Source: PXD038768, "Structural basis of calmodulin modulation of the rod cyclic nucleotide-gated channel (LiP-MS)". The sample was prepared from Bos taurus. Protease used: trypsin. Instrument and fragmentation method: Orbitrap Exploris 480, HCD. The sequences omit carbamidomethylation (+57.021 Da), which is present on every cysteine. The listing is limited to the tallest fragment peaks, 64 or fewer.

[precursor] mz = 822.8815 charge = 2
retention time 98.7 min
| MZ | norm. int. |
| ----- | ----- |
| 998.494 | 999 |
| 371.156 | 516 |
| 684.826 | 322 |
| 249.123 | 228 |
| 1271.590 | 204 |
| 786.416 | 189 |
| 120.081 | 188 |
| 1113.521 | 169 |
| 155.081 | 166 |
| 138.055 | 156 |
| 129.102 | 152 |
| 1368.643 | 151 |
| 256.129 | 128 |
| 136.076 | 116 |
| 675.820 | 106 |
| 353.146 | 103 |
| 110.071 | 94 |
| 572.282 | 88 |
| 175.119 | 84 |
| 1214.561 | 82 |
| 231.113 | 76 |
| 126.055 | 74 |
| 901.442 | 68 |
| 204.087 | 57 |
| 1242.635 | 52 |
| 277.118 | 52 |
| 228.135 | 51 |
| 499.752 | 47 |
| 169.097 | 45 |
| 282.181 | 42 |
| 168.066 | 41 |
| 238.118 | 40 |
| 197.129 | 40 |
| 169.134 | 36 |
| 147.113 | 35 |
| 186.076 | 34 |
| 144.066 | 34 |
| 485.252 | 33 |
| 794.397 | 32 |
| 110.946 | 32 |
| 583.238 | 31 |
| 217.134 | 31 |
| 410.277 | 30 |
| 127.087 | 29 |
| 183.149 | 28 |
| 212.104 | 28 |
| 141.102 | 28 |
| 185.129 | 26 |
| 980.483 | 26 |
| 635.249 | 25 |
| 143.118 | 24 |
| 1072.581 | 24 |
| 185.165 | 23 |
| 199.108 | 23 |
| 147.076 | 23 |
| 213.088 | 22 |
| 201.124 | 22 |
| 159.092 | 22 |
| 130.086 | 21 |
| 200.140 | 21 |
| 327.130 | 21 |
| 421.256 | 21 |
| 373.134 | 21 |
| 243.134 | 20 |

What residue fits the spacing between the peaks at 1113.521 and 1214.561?
Observed difference: 101.040. Matching residue: threonine (T). Residue mass: 101.048.

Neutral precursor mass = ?
First m/z − 1.00728, then × 2: 1643.748 Da.

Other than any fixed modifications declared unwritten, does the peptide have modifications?
No.

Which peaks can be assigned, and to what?
175.119 [y1 +R], 485.252 [y3 +YF], 572.282 [y4 +S], 786.416 [y6 +TL], 901.442 [y7 +D], 998.494 [y8 +P], 499.752 [y8++], 1113.521 [y9 +D], 1214.561 [y10 +T], 1271.590 [y11 +G], 1368.643 [y12 +P], 684.826 [y12++], 277.118 [b2 +EF], 980.483 [y8-H2O], 675.820 [y12-H2O++], 249.123 [a2], 127.087 [int PG-CO], 155.081 [int PG], 201.124 [int LS], 213.088 [int DP], 238.118 [int PGT-H2O], 256.129 [int PGT], 371.156 [int PGTD], 583.238 [int PGTDPD], 120.081 [immonium F], 136.076 [immonium Y]

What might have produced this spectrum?
  EFPGTDPDTLSYFR, probability 0.99

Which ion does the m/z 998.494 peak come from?
The ion observed at m/z 998.494 is y8. It represents the last 8 residues (PDTLSYFR), charge 1+.

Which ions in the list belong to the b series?
b2.

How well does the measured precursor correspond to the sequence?
The deviation from the calculated m/z of 822.8807 is +1.0 ppm.